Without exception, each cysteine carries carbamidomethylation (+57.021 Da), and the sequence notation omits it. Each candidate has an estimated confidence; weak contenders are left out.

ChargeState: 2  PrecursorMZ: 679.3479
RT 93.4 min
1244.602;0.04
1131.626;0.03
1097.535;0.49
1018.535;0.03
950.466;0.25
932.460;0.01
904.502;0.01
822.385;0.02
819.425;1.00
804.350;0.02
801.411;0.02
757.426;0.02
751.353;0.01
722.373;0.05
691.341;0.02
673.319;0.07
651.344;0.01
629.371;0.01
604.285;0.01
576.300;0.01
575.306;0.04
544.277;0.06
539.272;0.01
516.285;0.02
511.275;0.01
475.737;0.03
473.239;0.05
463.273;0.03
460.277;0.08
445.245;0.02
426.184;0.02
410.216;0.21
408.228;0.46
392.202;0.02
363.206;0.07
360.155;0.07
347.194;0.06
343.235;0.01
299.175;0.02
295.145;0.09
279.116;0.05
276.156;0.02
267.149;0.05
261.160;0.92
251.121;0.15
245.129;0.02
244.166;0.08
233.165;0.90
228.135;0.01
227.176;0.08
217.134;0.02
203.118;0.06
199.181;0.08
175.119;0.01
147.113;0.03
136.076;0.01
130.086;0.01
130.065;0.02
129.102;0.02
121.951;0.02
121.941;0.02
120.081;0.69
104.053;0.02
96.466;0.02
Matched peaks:
| m/z | ion |
|---|---|
| 147.113 | y1 +K |
| 276.156 | y2 +E |
| 347.194 | y3 +A |
| 460.277 | y4 +L |
| 575.306 | y5 +D |
| 722.373 | y6 +F |
| 819.425 | y7 +P |
| 410.216 | y7++ |
| 950.466 | y8 +M |
| 475.737 | y8++ |
| 1097.535 | y9 +F |
| 1244.602 | y10 +F |
| 261.160 | b2 +LF |
| 408.228 | b3 +F |
| 539.272 | b4 +M |
| 129.102 | y1-H2O |
| 130.086 | y1-NH3 |
| 801.411 | y7-H2O |
| 932.460 | y8-H2O |
| 233.165 | a2 |
| 511.275 | a4 |
| 217.134 | int PF-CO |
| 245.129 | int PF |
| 251.121 | int FM-CO |
| 267.149 | int FF-CO |
| 279.116 | int FM |
| 295.145 | int FF |
| 360.155 | int PFD |
| 426.184 | int FFM |
| 473.239 | int PFDL |
| 544.277 | int PFDLA |
| 673.319 | int PFDLAE |
| 104.053 | Imm-M |
| 120.081 | Imm-F |
Peptide call: LFFMPFDLAEK, secure, 99%
PTMs: none; Molecular formula: C67H96N12O16S; Mass error: +1.8 ppm; Bonds covered: 10 of 10; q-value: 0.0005; Source protein: Col-46 (WBGene00112425, A0A2A6CC04); Location: 525-535; Taxon: Pristionchus pacificus; Order taken from the database: none
Probable second peptide in the scan: LLLNFWEVVPK, charge 2, m/z 679.40; its peaks: b2 227.176, y2 244.166, y3 343.235, y6 757.426, y8 1018.535, y9 1131.626

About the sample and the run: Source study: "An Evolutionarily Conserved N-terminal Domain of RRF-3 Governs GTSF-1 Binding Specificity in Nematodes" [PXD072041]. Organisms in this study: Caenorhabditis briggsae and Pristionchus pacificus. Recorded for this sample: material: whole animals (gravid adults); genotype: wild type; treatment: IgG control (rabbit IgG); time: adult; extract: immunoprecipitation. Digest: trypsin. Peptides were fragmented with HCD and the spectra were recorded on Q Exactive Plus.